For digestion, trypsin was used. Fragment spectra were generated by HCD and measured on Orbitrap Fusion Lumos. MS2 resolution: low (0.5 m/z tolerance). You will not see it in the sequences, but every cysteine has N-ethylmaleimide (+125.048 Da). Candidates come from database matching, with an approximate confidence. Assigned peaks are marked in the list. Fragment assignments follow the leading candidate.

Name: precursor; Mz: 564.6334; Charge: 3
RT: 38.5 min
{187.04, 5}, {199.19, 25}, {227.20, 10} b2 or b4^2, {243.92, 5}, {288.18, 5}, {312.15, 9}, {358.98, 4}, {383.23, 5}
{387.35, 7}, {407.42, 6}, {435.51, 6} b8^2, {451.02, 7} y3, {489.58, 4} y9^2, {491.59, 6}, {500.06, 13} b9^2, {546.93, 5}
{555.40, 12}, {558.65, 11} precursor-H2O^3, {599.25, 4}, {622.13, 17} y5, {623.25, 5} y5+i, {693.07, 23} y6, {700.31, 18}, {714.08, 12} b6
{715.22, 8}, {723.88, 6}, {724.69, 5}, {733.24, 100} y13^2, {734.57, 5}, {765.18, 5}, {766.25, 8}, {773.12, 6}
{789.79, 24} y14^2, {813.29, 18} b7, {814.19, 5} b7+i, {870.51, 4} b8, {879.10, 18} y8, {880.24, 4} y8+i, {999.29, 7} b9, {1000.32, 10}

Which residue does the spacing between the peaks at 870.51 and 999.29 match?
Taking the difference yields 128.78, in agreement with glutamate (E), residue mass 129.04.

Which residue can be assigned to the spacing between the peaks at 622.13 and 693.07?
That is a gap of 70.94, so it matches alanine (A) (residue mass 71.04).

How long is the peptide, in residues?
15 residues.

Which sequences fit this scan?
IIARPYVGEAGNFER
How sure: very strong, 99%
Also possible: none

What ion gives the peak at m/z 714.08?
The identity of the m/z 714.08 peak is b6: the first 6 residues (IIARPY), charge 1+.

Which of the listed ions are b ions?
b6, b7, b8 and b9.

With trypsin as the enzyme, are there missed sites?
No missed sites.